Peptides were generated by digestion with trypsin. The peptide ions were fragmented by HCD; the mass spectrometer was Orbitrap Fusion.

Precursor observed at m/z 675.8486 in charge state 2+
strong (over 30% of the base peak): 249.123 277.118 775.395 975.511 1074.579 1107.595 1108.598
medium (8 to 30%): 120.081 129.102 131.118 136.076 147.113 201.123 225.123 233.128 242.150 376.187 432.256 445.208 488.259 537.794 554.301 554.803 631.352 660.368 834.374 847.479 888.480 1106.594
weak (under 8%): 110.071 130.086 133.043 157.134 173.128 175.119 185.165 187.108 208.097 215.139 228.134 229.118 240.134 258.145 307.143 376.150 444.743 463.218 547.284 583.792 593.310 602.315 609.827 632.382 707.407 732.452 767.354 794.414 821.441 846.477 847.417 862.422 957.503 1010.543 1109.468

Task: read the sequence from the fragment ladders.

The precursor's neutral mass is 1349.683 Da, given m/z 675.8486 and charge 2+.

The y ions, taken from the C-terminus, build up from water plus a proton (19.018):
y1 147.113: +128.095 = K
y3 432.256: +285.143 = possibly E + R, or V + W
y4 547.284: +115.028 = D
y5 660.368: +113.084 = L/I
y6 775.395: +115.027 = D
y7 888.480: +113.085 = L/I
y8 975.511: +87.031 = S
y9 1074.579: +99.068 = V
Last y -> MH+ (whole peptide): 276.11 = possibly E + F

For the b series, read from the N-terminus and start from a proton (1.007):
b2 277.118: +276.111 = possibly E + F
b3 376.187: +99.069 = V
b4 463.218: +87.031 = S

Combined: [gap 276.111]VSLDLD[gap 285.143]K. These steps give only the mass of each gap. Each L may be isoleucine.

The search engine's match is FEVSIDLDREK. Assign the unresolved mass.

The gap of 276.111 is FE, calculated 276.111.
The gap of 285.143 is RE, calculated 285.144.
Its calculated mass is 1349.683 Da, and the precursor gives 1349.683.

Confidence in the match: 99%
Assignments:
120.081 → imm. F
129.102 → y1-18
130.086 → y1-17
147.113 → y1
173.128 → int. SI-28
187.108 → int. VS
201.123 → int. SI
229.118 → int. EV
249.123 → a2
258.145 → y2-18
277.118 → b2
376.187 → b3
432.256 → y3
444.743 → y7^2
445.208 → b4-18
463.218 → b4
488.259 → y8^2
537.794 → y9^2
547.284 → y4
593.310 → y10-18^2
602.315 → y10^2
660.368 → y5
775.395 → y6
888.480 → y7
957.503 → y8-18
975.511 → y8
1074.579 → y9